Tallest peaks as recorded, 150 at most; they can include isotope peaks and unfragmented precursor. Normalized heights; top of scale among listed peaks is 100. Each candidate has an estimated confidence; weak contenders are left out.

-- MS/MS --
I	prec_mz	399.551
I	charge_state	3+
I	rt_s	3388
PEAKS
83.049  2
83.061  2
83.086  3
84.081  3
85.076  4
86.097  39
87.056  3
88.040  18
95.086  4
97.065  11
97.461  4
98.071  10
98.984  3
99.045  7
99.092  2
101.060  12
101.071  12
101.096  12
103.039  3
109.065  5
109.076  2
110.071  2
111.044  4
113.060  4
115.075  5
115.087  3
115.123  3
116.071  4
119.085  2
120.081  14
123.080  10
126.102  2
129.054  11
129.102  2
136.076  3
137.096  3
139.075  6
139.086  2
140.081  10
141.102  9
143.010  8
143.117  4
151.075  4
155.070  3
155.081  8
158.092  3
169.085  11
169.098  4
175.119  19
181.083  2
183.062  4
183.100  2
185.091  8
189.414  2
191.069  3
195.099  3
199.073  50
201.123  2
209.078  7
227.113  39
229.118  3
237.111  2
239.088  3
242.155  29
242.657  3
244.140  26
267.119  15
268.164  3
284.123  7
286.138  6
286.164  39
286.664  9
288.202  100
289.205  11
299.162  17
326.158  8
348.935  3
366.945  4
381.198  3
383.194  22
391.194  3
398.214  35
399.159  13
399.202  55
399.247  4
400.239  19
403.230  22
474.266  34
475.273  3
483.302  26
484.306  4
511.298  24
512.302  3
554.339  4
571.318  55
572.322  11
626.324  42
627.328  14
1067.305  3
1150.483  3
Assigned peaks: y(1) +R 175.119, y(2) +L 288.202, y(3) +D 403.230, y(4) +A 474.266, y(5) +P 571.318, y(5)++ 286.164, b(2) +SR 244.140, b(5) +PGI 511.298, b(6) +D 626.324, y(1)-NH3 158.092, b(2)-NH3 227.113, a(5) 483.302, PA-CO internal 141.102, PG internal 155.081, PA internal 169.098, ID-CO internal 201.123, ID internal 229.118, PGI internal 268.164, DPA internal 284.123, GID internal 286.138, PGID internal 383.194, immonium L/I 86.097, immonium D 88.040, y(5)++ M+1 286.664, y(2) M+1 289.205, y(4) M+1 475.273, a(5) M+1 484.306, b(5) M+1 512.302, y(5) M+1 572.322, b(6) M+1 627.328
Top hit: SRPGIDPADLR
Conf.: almost certain
Backbone bonds with an ion: 7 of 10 | Source protein: NAD(P)-binding domain-containing protein (CHLRE_13g578650v5, A0A2K3D072) | Location: 487-497 | Species: Chlamydomonas reinhardtii | Measured neutral mass: 1195.631 Da

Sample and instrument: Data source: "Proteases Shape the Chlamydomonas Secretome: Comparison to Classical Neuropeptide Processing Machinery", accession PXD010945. The sample was taken from Chlamydomonas reinhardtii. Experimental condition: material: soluble secretome of mating gametes; extract: SDS-PAGE gel slice, tryptic digest. The protease here was trypsin. Mass spectrometer used: Orbitrap Fusion.